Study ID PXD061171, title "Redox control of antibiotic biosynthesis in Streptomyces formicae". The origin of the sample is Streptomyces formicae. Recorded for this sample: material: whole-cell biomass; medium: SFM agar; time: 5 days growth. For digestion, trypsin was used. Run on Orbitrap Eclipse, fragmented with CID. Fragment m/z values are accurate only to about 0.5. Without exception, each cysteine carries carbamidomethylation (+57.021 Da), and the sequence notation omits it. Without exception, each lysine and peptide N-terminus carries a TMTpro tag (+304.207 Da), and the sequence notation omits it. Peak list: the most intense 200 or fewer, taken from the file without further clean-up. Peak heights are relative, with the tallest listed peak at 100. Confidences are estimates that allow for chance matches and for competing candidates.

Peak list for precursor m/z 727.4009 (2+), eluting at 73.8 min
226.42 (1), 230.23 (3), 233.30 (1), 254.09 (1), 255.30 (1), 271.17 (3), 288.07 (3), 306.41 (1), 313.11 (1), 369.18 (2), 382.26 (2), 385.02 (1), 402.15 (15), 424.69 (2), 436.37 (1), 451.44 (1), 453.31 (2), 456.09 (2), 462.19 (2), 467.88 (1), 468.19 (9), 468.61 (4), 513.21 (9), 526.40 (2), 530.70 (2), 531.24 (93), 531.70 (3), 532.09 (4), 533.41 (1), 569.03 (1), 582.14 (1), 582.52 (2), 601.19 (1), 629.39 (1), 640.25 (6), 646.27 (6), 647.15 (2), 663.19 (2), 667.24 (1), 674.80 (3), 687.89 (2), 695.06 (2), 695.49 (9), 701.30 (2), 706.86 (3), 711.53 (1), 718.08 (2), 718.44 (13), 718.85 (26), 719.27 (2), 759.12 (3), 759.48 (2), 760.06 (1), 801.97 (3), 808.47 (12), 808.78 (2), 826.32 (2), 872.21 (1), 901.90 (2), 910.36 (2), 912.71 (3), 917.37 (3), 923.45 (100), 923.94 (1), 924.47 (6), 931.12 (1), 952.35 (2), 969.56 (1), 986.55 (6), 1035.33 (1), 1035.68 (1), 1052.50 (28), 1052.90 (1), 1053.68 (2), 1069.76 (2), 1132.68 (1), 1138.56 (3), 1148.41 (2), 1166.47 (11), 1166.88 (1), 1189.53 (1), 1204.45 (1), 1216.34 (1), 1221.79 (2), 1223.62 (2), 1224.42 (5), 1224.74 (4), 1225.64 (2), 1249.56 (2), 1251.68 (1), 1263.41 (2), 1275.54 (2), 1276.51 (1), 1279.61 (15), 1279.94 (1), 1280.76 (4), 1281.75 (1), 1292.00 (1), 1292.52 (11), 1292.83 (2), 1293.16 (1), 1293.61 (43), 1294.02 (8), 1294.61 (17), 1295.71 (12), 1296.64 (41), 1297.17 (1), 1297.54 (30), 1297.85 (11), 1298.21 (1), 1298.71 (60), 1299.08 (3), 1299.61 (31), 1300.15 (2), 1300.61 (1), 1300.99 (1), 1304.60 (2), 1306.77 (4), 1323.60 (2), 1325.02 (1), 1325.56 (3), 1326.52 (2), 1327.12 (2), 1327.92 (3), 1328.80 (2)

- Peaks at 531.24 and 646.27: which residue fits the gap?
  The gap is 115.03, which matches aspartate (D), residue mass 115.03.

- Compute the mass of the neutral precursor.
  1452.787 Da, obtained as 2 × (m/z − 1.00728).

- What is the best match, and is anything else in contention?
  YNLLDENLR
ID confidence: almost certain

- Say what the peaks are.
  288.07,y2 +LR
402.15,y3 +N
531.24,y4 +E
646.27,y5 +D
986.55,y8 +NLL
468.19,b1 +Y
695.49,b3 +NL
808.47,b4 +L
923.45,b5 +D
1052.50,b6 +E
1166.47,b7 +N
1279.61,b8 +L
271.17,y2-NH3
513.21,y4-H2O
1138.56,a7
718.44,precursor-H2O++
647.15,y5 isotope

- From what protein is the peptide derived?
  Putative secreted alkaline phosphatase (KY5_0421, A0A291Q135), residues 233 to 241.

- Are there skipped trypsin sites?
  None.

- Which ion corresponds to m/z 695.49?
  m/z 695.49, ion b3, the first 3 residues (YNL), charge 1+.